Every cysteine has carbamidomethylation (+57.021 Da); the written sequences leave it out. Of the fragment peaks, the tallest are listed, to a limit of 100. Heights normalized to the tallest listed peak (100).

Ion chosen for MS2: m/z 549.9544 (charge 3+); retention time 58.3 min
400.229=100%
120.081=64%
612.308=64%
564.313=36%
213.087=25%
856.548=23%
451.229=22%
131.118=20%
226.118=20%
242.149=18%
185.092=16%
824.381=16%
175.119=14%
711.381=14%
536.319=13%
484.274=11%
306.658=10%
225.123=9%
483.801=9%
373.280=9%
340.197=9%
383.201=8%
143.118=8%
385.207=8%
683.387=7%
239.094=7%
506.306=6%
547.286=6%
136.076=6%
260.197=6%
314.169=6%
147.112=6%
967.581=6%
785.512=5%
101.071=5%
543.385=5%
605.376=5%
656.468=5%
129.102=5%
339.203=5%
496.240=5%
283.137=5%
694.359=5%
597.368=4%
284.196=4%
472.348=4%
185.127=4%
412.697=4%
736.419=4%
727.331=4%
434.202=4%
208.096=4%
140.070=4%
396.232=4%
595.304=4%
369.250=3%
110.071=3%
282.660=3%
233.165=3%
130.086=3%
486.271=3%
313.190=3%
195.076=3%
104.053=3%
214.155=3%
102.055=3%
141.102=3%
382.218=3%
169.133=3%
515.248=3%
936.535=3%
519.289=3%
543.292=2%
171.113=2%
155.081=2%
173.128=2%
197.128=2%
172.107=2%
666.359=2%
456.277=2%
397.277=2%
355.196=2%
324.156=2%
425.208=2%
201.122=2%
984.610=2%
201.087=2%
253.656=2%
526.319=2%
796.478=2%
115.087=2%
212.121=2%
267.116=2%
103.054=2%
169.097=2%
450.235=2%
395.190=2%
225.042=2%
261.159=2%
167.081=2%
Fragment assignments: 101.071: Q immonium, 120.081: F immonium, 141.102: a2, 155.081: internal-GP, 169.097: b2, 175.119: y1, 185.092: internal-PD-CO, 213.087: internal-PD, 214.155: internal-QL-CO, 226.118: b3, 233.165: internal-LF-CO, 242.149: internal-QL, 261.159: internal-LF, 283.137: internal-GPQ, 306.658: y5^2, 339.203: internal-PQL, 382.218: y3-H2O, 383.201: y3-NH3, 400.229: y3, 412.697: y7^2, 434.202: b5-NH3, 451.229: b5, 486.271: internal-PQLF, 536.319: a6, 547.286: b6-NH3, 564.313: b6, 612.308: y5, 683.387: a7, 694.359: b7-NH3, 711.381: b7, 727.331: y6, 824.381: y7
Proposed peptide: PAGPQLFLPDPDPQR
Match probability: 99%
PTMs: none | Formula: C75H114N20O22 | Calculated mass: 1646.8417 Da | Share of listed intensity explained: 62% | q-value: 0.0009 | Source protein: Protein PAXX (PAXX, Q9BUH6) | Residues: 155-169 | Order not fixed by the main ion series: P1-A2, P4-Q5, P11-D12, P13-Q14

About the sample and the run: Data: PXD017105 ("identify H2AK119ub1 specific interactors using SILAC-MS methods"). This one is from Homo sapiens. Sample conditions: strain: HEK293T; material: nuclear extract pull-down; extract: mononucleosome pull-down, in-gel digest; bait: H2AK119ub1 mononucleosome and unmodified H2A mononucleosome mixed. The protease here was trypsin. MS instrument: Q Exactive | fragmentation: HCD.